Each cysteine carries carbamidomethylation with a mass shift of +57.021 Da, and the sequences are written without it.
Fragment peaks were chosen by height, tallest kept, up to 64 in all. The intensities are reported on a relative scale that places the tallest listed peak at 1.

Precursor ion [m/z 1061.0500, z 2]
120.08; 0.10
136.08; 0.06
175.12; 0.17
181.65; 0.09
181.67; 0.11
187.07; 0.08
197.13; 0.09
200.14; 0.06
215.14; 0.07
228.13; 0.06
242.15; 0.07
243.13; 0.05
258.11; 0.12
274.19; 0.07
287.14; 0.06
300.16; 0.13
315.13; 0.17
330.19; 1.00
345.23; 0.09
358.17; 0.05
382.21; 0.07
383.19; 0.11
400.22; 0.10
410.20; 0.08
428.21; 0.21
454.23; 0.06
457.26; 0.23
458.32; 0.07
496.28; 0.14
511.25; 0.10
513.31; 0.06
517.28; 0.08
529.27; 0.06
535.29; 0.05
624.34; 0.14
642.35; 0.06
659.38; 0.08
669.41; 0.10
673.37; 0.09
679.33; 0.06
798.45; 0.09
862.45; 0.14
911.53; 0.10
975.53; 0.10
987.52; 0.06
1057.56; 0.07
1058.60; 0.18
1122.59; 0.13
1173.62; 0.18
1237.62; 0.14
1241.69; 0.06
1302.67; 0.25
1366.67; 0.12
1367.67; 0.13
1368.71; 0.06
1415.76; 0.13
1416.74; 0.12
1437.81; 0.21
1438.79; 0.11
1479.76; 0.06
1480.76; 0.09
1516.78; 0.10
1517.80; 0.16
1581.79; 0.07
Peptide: IGAGELTLEDFLEQM[Oxidation]LAVR (very strong, 98%)
Modified residues: oxidation on M15 | Calculated mass: 2120.0824 Da | Precursor error: +1.5 ppm | Matched intensity: 47% | Bonds covered: 12 of 18 | From protein: Signal recognition particle protein (ffh, P9WGD7) | Residues: 329-347 | Neutral mass: 2120.085 Da
Identified fragments: F immonium 120.08, y1 175.12, b3 242.15, AGE internal 258.11, y2 274.19, GEL internal 300.16, GAGE internal 315.13, y3 345.23, a5 400.22, b5-H2O 410.20, b5 428.21, y4 458.32, b7-H2O 624.34, b7 642.35, y6-CH4SO 669.41, y7-CH4SO 798.45, y7 862.45, y8-CH4SO 911.53, y8 975.53, y9-CH4SO 1058.60, y9 1122.59, y10-CH4SO 1173.62, y10 1237.62, y11-CH4SO 1302.67, y11 1366.67, y11 13C 1367.67, y12-CH4SO 1415.76, y12 1479.76, y12 13C 1480.76
Apparently also in the isolation window: SVGNIVDPVALAEALGVDQVR [z=2] - b4 358.17, y4 517.28, y12 1241.69, y14 1437.81

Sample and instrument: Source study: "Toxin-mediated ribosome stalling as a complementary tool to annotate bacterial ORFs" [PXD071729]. The analysed material came from Mycobacterium tuberculosis H37Rv. Proteins were subjected to digestion with trypsin. Analysis was carried out on Orbitrap Eclipse.